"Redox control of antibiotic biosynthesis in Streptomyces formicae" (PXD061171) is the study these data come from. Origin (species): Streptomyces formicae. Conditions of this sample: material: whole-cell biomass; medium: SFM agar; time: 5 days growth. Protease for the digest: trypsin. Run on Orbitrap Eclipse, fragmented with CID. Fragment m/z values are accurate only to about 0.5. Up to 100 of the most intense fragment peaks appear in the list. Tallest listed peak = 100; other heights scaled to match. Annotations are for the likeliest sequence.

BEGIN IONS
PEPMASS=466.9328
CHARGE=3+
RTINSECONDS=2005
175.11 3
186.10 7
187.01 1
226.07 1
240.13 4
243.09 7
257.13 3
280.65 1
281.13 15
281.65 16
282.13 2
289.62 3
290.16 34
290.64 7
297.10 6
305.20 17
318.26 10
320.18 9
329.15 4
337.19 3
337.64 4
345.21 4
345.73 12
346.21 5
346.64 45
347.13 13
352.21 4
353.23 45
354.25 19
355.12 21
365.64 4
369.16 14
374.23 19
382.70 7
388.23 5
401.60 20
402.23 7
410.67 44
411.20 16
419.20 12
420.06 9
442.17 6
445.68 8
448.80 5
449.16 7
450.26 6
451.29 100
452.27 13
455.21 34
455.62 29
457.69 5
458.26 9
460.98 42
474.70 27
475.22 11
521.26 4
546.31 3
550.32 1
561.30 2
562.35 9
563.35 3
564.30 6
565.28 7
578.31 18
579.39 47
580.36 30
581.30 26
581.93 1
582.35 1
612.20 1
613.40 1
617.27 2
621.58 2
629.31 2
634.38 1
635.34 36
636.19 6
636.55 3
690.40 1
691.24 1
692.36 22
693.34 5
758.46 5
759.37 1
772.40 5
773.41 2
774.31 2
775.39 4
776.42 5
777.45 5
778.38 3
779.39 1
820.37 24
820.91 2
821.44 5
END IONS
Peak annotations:
y1 +K(tmtpro): 451.29
y2 +Q: 579.39
y4++ +GQ: 382.70
b2 +(tmtpro)-DT: 521.26
b3 +G: 578.31
b4 +G: 635.34
b4++: 318.26
b5 +G: 692.36
b5++: 346.64
b6 +Q: 820.37
b6++: 410.67
b7++ +Q: 474.70
y2-NH3: 562.35
p-H2O+++: 460.98
y1 iso1: 452.27
y2-NH3 iso1: 563.35
b4 iso1: 636.19
b5 iso1: 693.34
Proposed sequence: (tmtpro)-DTGGGQQK(tmtpro)
Confidence in the match: 99%
Formula: C46[13C]14H101N13[15N]4O20
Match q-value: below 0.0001
From protein: Prokaryotic ubiquitin-like protein Pup (pup, A0A291Q4N8)
Location: 5-12
Measured neutral mass: 1397.777 Da
Stretches of unproven order: D1-T2